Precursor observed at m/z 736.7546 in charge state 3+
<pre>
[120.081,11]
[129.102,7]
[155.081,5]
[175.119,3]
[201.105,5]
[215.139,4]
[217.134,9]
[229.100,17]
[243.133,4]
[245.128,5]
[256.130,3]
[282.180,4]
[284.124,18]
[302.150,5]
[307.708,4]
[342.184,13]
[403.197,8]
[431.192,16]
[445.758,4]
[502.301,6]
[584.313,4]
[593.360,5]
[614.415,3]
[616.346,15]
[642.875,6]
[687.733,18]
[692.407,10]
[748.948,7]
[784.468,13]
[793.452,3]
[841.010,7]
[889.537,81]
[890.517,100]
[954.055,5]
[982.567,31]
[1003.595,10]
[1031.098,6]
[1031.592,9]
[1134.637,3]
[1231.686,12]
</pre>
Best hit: FPGEPLAIVGLLSQGDVIARR
Estimated confidence: 99%
PTMs: none; Formula: C100H166N28O28; Theoretical neutral mass: 2207.2426 Da; Explained intensity: 57%; Cleavages seen: 11 of 20; Protein: Bifunctional protein PyrR (pyrR, B2ULR4); Protein's organism: Akkermansia muciniphila
Labelled peaks: y(1) at 175.119, y(5) at 614.415, y(5)(2+) at 307.708, y(12)(2+) at 642.875, y(13)(2+) at 692.407, y(14)(2+) at 748.948, y(15)(2+) at 784.468, y(16)(2+) at 841.010, y(17)(2+) at 889.537, y(18)(2+) at 954.055, y(19)(2+) at 982.567, y(20)(2+) at 1031.098, y(20)(3+) at 687.733, b(2) at 245.128, b(3) at 302.150, b(4) at 431.192, a(2) at 217.134, a(4) at 403.197, internal-PG at 155.081, internal-PLA at 282.180, internal-PGE at 284.124, immonium F at 120.081, y(20)(2+)+i at 1031.592
Looks chimeric with: LEPMLPGLSTLFR, 2+, precursor 737.41. Ions: b(2) at 243.133, b(5) at 584.313, y(7) at 793.452, y(9) at 1003.595, y(10) at 1134.637, y(11) at 1231.686

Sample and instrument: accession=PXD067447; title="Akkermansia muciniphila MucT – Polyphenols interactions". Sample species: Akkermansia muciniphila ATCC BAA-835. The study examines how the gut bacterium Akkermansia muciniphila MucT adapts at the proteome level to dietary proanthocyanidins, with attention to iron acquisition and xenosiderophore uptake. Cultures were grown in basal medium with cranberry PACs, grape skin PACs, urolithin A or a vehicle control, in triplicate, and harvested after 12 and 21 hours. The sample: strain: MucT (ATCC BAA-835); material: cells; medium: basal medium; treatment: vehicle control; time: 21 h. The enzyme used for digestion was trypsin. Acquisition details: instrument Orbitrap Exploris 480, fragmentation HCD.